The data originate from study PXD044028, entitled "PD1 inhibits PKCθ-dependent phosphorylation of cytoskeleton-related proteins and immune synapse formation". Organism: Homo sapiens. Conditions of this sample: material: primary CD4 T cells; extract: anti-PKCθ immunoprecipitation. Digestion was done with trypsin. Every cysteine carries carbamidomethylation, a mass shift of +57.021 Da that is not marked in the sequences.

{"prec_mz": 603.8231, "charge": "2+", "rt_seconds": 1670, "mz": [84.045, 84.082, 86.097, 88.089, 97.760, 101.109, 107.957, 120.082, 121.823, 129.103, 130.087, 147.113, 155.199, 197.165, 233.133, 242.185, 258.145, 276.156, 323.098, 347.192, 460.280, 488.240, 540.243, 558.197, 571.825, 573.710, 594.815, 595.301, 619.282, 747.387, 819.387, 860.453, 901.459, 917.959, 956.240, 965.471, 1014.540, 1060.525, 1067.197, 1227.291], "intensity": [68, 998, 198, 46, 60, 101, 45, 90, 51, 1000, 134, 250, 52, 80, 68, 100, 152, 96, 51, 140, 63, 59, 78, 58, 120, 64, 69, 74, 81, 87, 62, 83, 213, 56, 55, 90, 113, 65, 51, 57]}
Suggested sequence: KLTM(+15.99)EQIAEK
Assignment confidence: 99%
Modifications: oxidation on M4 | Molecular formula: C51H91N13O18S | Error: -0.8 ppm | Share of listed intensity explained: 75% | Backbone bonds with an ion: 5 of 9 | Protein: DNA-directed RNA polymerase II subunit RPB1 (POLR2A, P24928) | Residues: 1225-1234 | Order not shown by the fragments: K1-L2, T3-Q6
Marked peaks:
  147.113 y1 +K
  276.156 y2 +E
  347.192 y3 +A
  460.280 y4 +I
  965.471 y8
  242.185 b2 +KL
  860.453 b7
  1060.525 b9 +AE
  129.103 y1-H2O
  130.087 y1-NH3
  258.145 y2-H2O
  901.459 y8-CH4SO
  101.109 a1
  571.825 parent-CH4SO(2+)
  594.815 parent-H2O(2+)
  595.301 parent-NH3(2+)
  84.045 imm(E-H2O)
  84.082 imm(K-NH3)
  86.097 imm(L/I)